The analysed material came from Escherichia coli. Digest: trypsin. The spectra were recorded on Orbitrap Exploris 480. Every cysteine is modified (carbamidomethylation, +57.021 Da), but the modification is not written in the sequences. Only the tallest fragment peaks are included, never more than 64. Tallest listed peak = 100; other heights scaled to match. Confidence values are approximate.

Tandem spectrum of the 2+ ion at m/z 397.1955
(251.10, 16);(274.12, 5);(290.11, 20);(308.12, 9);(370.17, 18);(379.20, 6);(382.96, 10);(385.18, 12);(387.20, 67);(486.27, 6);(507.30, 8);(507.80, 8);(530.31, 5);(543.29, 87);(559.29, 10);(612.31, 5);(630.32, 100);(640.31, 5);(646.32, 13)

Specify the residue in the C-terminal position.
R, arginine.

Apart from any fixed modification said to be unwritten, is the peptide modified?
No reportable modification.

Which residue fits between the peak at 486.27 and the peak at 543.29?
The match is glycine (G): gap 57.02, residue mass 57.02.

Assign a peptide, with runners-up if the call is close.
#1 YSGVPDR, 0.99

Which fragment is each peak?
* 251.10 = b2
* 290.11 = b3-H2O
* 308.12 = b3
* 370.17 = y3-NH3
* 387.20 = y3
* 486.27 = y4
* 543.29 = y5
* 612.31 = y6-H2O
* 630.32 = y6

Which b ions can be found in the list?
b2 and b3.

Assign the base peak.
Ion y6 is the peak at m/z 630.32: the last 6 residues (SGVPDR), charge 1+.